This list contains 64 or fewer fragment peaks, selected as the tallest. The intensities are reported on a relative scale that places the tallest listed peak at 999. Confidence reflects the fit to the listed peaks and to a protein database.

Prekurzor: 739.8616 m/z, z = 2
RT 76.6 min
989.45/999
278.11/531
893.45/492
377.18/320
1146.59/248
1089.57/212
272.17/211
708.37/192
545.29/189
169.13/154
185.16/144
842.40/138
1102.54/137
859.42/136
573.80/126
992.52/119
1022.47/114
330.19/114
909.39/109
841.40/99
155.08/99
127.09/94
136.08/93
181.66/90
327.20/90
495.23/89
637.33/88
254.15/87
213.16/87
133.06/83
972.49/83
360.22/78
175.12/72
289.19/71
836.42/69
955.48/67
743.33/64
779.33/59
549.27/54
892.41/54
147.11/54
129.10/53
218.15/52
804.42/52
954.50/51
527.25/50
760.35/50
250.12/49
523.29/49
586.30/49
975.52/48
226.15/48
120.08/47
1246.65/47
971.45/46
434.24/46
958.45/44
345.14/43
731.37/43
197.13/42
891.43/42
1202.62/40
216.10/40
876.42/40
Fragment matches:
- 136.08: immonium Y
- 175.12: y1
- 250.12: a2
- 278.11: b2
- 377.18: b3
- 434.24: y4
- 495.23: y9 2+
- 549.27: y5
- 892.41: y8
- 971.45: y9-H2O
- 989.45: y9
- 1102.54: y10
Hits:
#1 YNVLPLDDDTASR	high, 99%
Modifications: none | Error: +2.5 ppm | Matched intensity: 33% | Source protein: Possible arylsulfatase AtsD (Aryl-sulfate sulphohydrolase) (Arylsulphatase) (atsD, I6XVW9) | Location: 572-584 | Order not fixed by the main ion series: Y1-N2, L6-D8, T10-S12
Likely co-fragmented peptide: LVNTSSEAGLVGPVGQANYAAAK [z=3] - y1 147.11, b2 213.16, y2 218.15, y3 289.19, b3 327.20, y4 360.22, y5 523.29, y6 637.33, y7 708.37, y8 836.42, b9 859.42, y9 893.45, y10 992.52, y11 1089.57, y12 1146.59

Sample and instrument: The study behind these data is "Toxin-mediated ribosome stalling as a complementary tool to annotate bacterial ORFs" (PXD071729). The sample originates from Mycobacterium tuberculosis H37Rv. enzyme=trypsin. Instrument used: Orbitrap Eclipse.